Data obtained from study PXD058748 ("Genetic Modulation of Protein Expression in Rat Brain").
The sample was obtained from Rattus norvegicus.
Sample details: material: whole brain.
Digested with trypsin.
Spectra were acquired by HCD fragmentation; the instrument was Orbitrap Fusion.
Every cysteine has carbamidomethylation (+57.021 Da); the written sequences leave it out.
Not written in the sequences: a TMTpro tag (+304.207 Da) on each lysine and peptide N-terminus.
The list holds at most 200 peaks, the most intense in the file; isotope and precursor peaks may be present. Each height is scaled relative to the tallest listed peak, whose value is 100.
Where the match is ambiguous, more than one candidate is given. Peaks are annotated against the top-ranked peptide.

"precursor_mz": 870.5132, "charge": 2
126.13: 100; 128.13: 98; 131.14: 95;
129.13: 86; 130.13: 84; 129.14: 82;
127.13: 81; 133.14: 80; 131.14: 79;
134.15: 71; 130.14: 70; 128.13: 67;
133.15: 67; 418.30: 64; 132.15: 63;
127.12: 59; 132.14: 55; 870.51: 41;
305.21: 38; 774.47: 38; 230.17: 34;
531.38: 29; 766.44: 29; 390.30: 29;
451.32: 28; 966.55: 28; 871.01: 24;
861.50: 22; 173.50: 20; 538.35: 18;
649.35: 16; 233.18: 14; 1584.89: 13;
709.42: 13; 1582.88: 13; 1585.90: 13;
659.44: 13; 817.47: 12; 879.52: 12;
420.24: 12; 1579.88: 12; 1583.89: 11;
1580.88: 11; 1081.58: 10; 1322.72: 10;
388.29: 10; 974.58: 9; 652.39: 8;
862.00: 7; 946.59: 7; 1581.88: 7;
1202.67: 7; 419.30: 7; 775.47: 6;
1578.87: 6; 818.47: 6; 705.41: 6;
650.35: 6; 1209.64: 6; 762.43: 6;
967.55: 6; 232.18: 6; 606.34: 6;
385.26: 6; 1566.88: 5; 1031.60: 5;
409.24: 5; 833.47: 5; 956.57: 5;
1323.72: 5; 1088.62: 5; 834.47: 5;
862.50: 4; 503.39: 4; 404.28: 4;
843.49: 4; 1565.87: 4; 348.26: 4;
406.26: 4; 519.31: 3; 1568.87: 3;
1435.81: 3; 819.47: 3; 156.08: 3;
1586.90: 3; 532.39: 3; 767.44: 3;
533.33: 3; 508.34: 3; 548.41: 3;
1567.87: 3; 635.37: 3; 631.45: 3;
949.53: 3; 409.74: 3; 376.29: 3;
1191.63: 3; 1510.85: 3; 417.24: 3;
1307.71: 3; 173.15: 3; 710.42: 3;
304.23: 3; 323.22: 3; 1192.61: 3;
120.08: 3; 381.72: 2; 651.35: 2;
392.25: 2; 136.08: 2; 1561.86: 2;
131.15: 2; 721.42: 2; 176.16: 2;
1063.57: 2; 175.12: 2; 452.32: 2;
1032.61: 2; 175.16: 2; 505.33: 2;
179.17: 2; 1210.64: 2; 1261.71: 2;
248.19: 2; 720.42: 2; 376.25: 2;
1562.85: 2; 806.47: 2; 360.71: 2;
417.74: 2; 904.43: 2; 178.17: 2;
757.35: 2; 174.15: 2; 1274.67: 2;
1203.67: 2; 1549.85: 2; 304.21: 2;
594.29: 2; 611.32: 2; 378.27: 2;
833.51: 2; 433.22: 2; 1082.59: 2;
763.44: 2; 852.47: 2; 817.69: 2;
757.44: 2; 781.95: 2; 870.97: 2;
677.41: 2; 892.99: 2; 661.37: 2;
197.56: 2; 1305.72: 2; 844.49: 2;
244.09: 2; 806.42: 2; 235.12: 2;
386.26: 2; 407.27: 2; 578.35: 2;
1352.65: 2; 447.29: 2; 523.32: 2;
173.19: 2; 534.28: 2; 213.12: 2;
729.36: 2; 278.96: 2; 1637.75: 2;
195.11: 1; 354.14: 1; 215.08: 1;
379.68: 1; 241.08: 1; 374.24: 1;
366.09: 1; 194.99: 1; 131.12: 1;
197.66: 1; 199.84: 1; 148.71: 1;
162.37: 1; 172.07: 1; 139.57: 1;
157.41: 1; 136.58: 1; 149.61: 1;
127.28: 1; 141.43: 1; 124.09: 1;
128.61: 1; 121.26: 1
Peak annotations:
| m/z | ion |
|---|---|
| 451.32 | y1+ |
| 538.35 | y2+ |
| 652.39 | y3+ |
| 709.42 | y4+ |
| 766.44 | y5+ |
| 879.52 | y6+ |
| 966.55 | y7+ |
| 1081.58 | y8+ |
| 1209.64 | y9+ |
| 1322.72 | y10+ |
| 418.30 | b1+ |
| 531.38 | b2+ |
| 659.44 | b3+ |
| 774.47 | b4+ |
| 861.50 | b5+ |
| 974.58 | b6+ |
| 1031.60 | b7+ |
| 1088.62 | b8+ |
| 1202.67 | b9+ |
| 635.37 | y3-NH3+ |
| 949.53 | y7-NH3+ |
| 1063.57 | y8-H2O+ |
| 1191.63 | y9-H2O+ |
| 1192.61 | y9-NH3+ |
| 757.44 | b4-NH3+ |
| 843.49 | b5-H2O+ |
| 956.57 | b6-H2O+ |
| 390.30 | a1+ |
| 503.39 | a2+ |
| 631.45 | a3+ |
| 833.51 | a5+ |
| 946.59 | a6+ |
| 870.51 | precursor++ |
| 172.07 | int. GN |
| 244.09 | int. QD |
| 305.21 | whole tag |
| 126.13 | tag reporter |
| 127.12 | tag reporter |
| 127.13 | tag reporter |
| 128.13 | tag reporter |
| 128.13 | tag reporter |
| 129.13 | tag reporter |
| 129.14 | tag reporter |
| 130.13 | tag reporter |
| 130.14 | tag reporter |
| 131.14 | tag reporter |
| 131.14 | tag reporter |
| 131.15 | tag reporter |
| 132.14 | tag reporter |
| 132.15 | tag reporter |
| 133.14 | tag reporter |
| 133.15 | tag reporter |
| 134.15 | tag reporter |
| 419.30 | b1+ iso1 |
| 452.32 | y1+ iso1 |
| 532.39 | b2+ iso1 |
| 710.42 | y4+ iso1 |
| 767.44 | y5+ iso1 |
| 775.47 | b4+ iso1 |
| 844.49 | b5-H2O+ iso1 |
| 862.50 | b5+ iso1 |
| 871.01 | precursor++ iso1 |
| 967.55 | y7+ iso1 |
| 1032.61 | b7+ iso1 |
| 1082.59 | y8+ iso1 |
| 1203.67 | b9+ iso1 |
| 1210.64 | y9+ iso1 |
| 1323.72 | y10+ iso1 |
Putative IDs: {"LLQDSLGGNSK": "almost certain"}
Modifications: only the fixed ones | Elemental formula: C63[13C]14H132N16[15N]4O24 | Monoisotopic mass: 1739.0074 Da | Precursor error: +2.5 ppm | Intensity explained: 79% | Cleavages seen: 10 of 10 | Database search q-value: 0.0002 | Stretches of unproven order: none